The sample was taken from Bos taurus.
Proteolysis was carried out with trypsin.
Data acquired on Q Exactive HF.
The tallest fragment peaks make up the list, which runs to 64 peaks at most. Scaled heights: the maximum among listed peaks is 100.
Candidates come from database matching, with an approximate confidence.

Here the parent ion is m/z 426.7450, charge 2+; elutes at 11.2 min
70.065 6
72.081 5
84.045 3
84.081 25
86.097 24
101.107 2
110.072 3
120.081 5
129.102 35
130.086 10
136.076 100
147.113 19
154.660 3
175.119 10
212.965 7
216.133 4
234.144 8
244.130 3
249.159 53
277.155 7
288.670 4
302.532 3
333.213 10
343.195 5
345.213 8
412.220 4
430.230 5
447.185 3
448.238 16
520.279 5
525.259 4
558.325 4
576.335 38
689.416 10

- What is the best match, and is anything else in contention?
  YLKDVSK - high

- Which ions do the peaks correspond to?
  immonium V = 72.081 | immonium K-17 = 84.081 | immonium L/I = 86.097 | immonium K = 101.107 | y1-18 = 129.102 | y1-17 = 130.086 | immonium Y = 136.076 | y1 = 147.113 | y2-18 = 216.133 | y2 = 234.144 | internal-KD = 244.130 | a2 = 249.159 | b2 = 277.155 | y5^2 = 288.670 | y3 = 333.213 | internal-KDV = 343.195 | y6^2 = 345.213 | y4-18 = 430.230 | y4 = 448.238 | b4 = 520.279 | y5-18 = 558.325 | y5 = 576.335 | y6 = 689.416

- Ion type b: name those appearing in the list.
  b2 and b4.

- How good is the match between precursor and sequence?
  Computed m/z 426.7449, giving +0.2 ppm error.

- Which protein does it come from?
  2-Hydroxyacid oxidase 2 (HAO2, Q3ZBW2), residues 51 to 57.

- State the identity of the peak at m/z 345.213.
  The peak at m/z 345.213 is assigned to y6^2, which represents the last 6 residues (LKDVSK), charge 2+.